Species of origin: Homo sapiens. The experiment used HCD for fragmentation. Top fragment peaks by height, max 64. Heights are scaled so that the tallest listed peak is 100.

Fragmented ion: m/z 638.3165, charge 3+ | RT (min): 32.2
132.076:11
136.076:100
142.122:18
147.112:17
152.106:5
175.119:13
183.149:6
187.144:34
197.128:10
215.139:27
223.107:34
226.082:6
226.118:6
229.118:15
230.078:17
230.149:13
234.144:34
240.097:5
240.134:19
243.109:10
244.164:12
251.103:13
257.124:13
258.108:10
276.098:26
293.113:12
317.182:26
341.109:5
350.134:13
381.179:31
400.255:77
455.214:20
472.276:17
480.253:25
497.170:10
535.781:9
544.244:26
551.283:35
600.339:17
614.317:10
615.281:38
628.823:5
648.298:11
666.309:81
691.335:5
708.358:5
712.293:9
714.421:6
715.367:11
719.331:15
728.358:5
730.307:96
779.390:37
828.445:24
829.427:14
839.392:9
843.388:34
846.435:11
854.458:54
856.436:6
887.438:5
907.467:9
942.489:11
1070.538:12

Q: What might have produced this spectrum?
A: LTKEQLDNQLDAYM[Oxidation]SK [99%]

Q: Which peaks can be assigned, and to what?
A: 136.076 imm Y, 730.307 y_6, 666.309 y_6-CH4SO, 615.281 y_5, 779.390 y_7-CH4SO, 551.283 y_5-CH4SO, 187.144 a_2, 843.388 y_7, 234.144 y_2, 381.179 y_3, 215.139 b_2, 317.182 y_3-CH4SO, 544.244 y_4, 828.445 b_7, 600.339 b_5, 472.276 b_4, 230.078 internal-DN, 147.112 y_1, 229.118 internal-LD, 230.149 internal-TK, 350.134 internal-DAY, 1070.538 b_9, 942.489 b_8, 648.298 y_11-H2O++, 243.109 internal-NQ, 197.128 b_2-H2O, 258.108 internal-EQ, 497.170 internal-DAYM[Oxidation], 712.293 y_6-H2O, 535.781 b_9++, 240.097 internal-EQ-H2O

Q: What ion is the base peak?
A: That's imm Y at m/z 136.076, in other words the immonium ion of tyrosine.

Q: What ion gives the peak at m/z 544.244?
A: Assignment for m/z 544.244: y_4, i.e. the last 4 residues (YMSK), charge 1+.

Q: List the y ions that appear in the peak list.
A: y1, y2, y3, y4, y5, y6 and y7.